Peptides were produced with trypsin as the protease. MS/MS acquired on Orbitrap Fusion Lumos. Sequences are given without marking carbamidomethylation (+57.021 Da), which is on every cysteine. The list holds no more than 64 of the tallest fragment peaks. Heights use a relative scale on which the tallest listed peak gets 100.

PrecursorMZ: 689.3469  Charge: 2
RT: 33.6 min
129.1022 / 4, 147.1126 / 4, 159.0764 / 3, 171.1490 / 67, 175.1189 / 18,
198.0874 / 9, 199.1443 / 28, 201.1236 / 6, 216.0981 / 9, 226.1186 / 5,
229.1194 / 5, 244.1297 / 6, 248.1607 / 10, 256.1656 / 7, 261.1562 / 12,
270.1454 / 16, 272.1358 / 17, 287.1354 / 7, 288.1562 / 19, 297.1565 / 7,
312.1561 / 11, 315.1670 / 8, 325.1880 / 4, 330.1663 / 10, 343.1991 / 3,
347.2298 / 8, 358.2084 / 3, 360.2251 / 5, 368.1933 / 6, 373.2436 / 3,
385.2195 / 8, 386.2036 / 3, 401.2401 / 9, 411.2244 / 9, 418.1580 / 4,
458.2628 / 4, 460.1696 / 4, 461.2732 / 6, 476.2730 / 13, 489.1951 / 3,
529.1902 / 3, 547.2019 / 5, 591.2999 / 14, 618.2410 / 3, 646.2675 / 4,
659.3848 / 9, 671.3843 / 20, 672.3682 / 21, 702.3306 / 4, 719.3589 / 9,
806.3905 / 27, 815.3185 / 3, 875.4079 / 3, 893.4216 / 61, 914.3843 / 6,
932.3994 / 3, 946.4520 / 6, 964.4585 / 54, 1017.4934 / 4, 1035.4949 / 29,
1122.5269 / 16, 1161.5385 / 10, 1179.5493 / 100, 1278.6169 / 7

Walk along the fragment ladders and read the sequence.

For the precursor at m/z 689.3469 in charge state 2+, the neutral mass is 1376.679 Da.

y series read C-terminus first; origin at water plus a proton (19.018):
y1 147.1126: +128.0948 = K
y2 248.1607: +101.0481 = T
y3 347.2298: +99.0691 = V
y4 476.2730: +129.0432 = E
y5 591.2999: +115.0269 = D
y6 719.3589: +128.0590 = Q
y7 806.3905: +87.0316 = S
y8 893.4216: +87.0311 = S
y9 964.4585: +71.0369 = A
y10 1035.4949: +71.0364 = A
y11 1122.5269: +87.0320 = S
y12 1179.5493: +57.0224 = G
y13 1278.6169: +99.0676 = V
Step from the final y ion to the whole peptide (MH+): 99.07 = V

From a start of one proton (1.007), the b ions read from the N-terminal end:
b2 199.1443: +198.1370 = maybe V + V
b3 256.1656: +57.0213 = G
b4 343.1991: +87.0335 = S

Record: peptide VVGSAASSQDEVTK, matched; mass 1376.678 Da, calculated.

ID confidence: 99%
Peak labels: y1-H2O 129.1022 | y1 147.1126 | int(SA) 159.0764 | a2 171.1490 | int(SQ-H2O) 198.0874 | b2 199.1443 | int(VT) 201.1236 | int(SQ) 216.0981 | int(VGS-H2O) 226.1186 | int(EV) 229.1194 | int(VGS) 244.1297 | y2 248.1607 | b3 256.1656 | int(GSAA) 287.1354 | int(EVT-H2O) 312.1561 | int(VGSA) 315.1670 | b4-H2O 325.1880 | int(EVT) 330.1663 | b4 343.1991 | y3 347.2298 | int(SSQD) 418.1580 | y4-H2O 458.2628 | int(SQDE) 460.1696 | y4 476.2730 | y5 591.2999 | y6-NH3 702.3306 | y6 719.3589 | y7 806.3905 | y8-H2O 875.4079 | y8 893.4216 | y9-H2O 946.4520 | y9 964.4585 | y10-H2O 1017.4934 | y10 1035.4949 | y11 1122.5269 | y12-H2O 1161.5385 | y12 1179.5493 | y13 1278.6169